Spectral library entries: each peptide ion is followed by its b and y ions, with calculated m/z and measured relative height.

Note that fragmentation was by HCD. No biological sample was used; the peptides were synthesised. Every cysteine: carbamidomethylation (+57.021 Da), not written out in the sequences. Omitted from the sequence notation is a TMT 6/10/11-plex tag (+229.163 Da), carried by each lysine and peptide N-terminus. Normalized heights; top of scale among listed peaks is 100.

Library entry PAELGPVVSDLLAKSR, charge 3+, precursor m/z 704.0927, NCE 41
175.12 -> 24 "y1+"
262.15 -> 11 "y2+"
310.21 -> 3 "y3++"
327.22 -> 3 "b1+"
345.73 -> 5 "y4++"
398.26 -> 26 "b2+"
402.27 -> 8 "y5++"
458.81 -> 91 "y6++"
516.32 -> 6 "y7++"
527.30 -> 82 "b3+"
559.84 -> 7 "y8++"
609.37 -> 6 "y9++"
619.41 -> 8 "y3+"
640.39 -> 36 "b4+"
690.45 -> 18 "y4+"
697.41 -> 100 "b5+"
707.43 -> 13 "y11++"
735.95 -> 17 "y12++"
792.49 -> 8 "y13++"
794.46 -> 4 "b6+"
803.53 -> 13 "y5+"
857.01 -> 4 "y14++"
892.53 -> 3 "y15++"
893.53 -> 26 "b7+"
916.61 -> 21 "y6+"
925.06 -> 1 "b14++"
968.58 -> 6 "b15++"
992.60 -> 6 "b8+"
1031.64 -> 8 "y7+"
1079.63 -> 1 "b9+"
1118.67 -> 23 "y8+"
1194.66 -> 12 "b10+"
1217.74 -> 11 "y9+"
1307.74 -> 2 "b11+"
1316.81 -> 4 "y10+"
1413.86 -> 8 "y11+"
1470.88 -> 9 "y12+"
1583.97 -> 2 "y13+"

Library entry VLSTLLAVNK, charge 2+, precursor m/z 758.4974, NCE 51
329.24 -> 100 "b1+"
376.28 -> 24 "y1+"
387.26 -> 4 "y5++"
442.32 -> 50 "b2+"
490.32 -> 20 "y2+"
529.35 -> 49 "b3+"
589.39 -> 7 "y3+"
594.38 -> 3 "y9++"
630.40 -> 44 "b4+"
660.42 -> 6 "y4+"
743.49 -> 24 "b5+"
773.51 -> 2 "y5+"
856.57 -> 9 "b6+"
927.61 -> 3 "b7+"

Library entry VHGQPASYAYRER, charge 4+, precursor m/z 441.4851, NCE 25
175.12 -> 4 "y1+"
233.65 -> 12 "b2++"
262.16 -> 5 "b3++"
326.19 -> 36 "b4++"
329.24 -> 5 "b1+"
371.52 -> 22 "y9+++"
429.22 -> 1 "y6++"
466.30 -> 8 "b2+"
472.73 -> 7 "y7++"
508.25 -> 9 "y8++"
523.32 -> 12 "b3+"
556.78 -> 100 "y9++"
620.81 -> 2 "y10++"
649.32 -> 6 "y11++"
651.38 -> 8 "b4+"

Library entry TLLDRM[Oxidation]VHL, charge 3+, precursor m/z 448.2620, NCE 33
132.10 -> 50 "y1+"
269.16 -> 52 "y2+"
331.22 -> 22 "b1+"
336.19 -> 12 "y5++"
368.23 -> 8 "y3+"
414.76 -> 64 "b5++"
444.30 -> 68 "b2+"
488.28 -> 82 "b6++"
537.81 -> 100 "b7++"
557.39 -> 10 "b3+"
606.34 -> 52 "b8++"
672.41 -> 26 "b4+"

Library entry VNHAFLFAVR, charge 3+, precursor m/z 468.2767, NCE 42
175.12 -> 23 "y1+"
274.19 -> 3 "y2+"
290.67 -> 58 "b3++"
326.19 -> 16 "b4++"
329.24 -> 23 "b1+"
345.22 -> 8 "y3+"
399.73 -> 3 "b5++"
443.28 -> 100 "b2+"
492.29 -> 16 "y4+"
580.34 -> 10 "b3+"
605.38 -> 12 "y5+"
651.38 -> 2 "b4+"
752.45 -> 10 "y6+"
823.48 -> 3 "y7+"

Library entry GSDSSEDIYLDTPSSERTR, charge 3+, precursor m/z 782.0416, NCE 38
175.12 -> 16 "y1+"
216.64 -> 15 "y3++"
276.17 -> 8 "y2+"
287.19 -> 5 "b1+"
324.67 -> 2 "y5++"
368.19 -> 2 "y6++"
374.22 -> 3 "b2+"
416.72 -> 28 "y7++"
432.27 -> 5 "y3+"
467.24 -> 100 "y8++"
489.25 -> 31 "b3+"
524.75 -> 5 "y9++"
561.31 -> 2 "y4+"
576.28 -> 13 "b4+"
581.30 -> 5 "y10++"
648.34 -> 3 "y5+"
662.83 -> 5 "y11++"
663.31 -> 18 "b5+"
719.37 -> 23 "y12++"
735.37 -> 5 "y6+"
776.88 -> 2 "y13++"
792.36 -> 15 "b6+"
832.43 -> 16 "y7+"
907.38 -> 95 "b7+"
928.44 -> 3 "y16++"
933.47 -> 11 "y8+"
1020.47 -> 26 "b8+"
1048.50 -> 5 "y9+"
1085.50 -> 2 "b18++"
1161.59 -> 3 "y10+"
1183.53 -> 8 "b9+"
1411.64 -> 8 "b11+"